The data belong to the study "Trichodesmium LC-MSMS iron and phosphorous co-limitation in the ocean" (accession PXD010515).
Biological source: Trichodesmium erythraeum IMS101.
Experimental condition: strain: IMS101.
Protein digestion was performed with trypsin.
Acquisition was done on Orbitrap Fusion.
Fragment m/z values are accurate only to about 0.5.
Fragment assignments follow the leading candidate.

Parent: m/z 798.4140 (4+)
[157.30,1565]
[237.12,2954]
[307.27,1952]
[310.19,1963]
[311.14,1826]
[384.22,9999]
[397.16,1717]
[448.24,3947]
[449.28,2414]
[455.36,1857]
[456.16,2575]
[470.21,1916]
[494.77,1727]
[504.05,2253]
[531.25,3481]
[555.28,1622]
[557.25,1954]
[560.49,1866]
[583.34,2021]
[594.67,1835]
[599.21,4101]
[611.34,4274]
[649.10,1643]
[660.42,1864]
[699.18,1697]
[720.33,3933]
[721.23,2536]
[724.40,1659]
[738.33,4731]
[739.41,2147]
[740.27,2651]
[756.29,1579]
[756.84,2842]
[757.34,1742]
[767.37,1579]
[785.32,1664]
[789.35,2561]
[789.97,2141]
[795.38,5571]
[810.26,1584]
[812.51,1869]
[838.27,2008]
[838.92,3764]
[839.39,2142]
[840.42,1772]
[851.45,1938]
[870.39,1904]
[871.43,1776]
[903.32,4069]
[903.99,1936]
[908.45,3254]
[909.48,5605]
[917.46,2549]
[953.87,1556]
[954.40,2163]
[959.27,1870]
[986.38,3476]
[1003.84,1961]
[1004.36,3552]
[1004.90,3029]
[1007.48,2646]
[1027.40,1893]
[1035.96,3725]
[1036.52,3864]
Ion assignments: 310.19 [b3], 448.24 [y4], 720.33 [b7-H2O], 724.40 [y6], 738.33 [b7], 739.41 [b7 isotope], 851.45 [b8], 870.39 [y14^2], 908.45 [b9], 1007.48 [b10], 1035.96 [y17^2]
ID: LPVIAEDLGVITTEVEQLRDQFEFPGM[Oxidation]K, 0.90
PTMs: oxidation on M27
Calculated mass: 3189.6268 Da
Error: +0.0 ppm
Explained intensity: 19%
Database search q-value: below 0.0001
Protein match: 4-alpha-glucanotransferase (Tery_1296, Q116E8)
Taxon: Trichodesmium erythraeum
Neutral mass: 3189.627 Da
Order taken from the database: L1-V3, I4-D7, T12-E14, V15-F22, E23-F24, P25-K28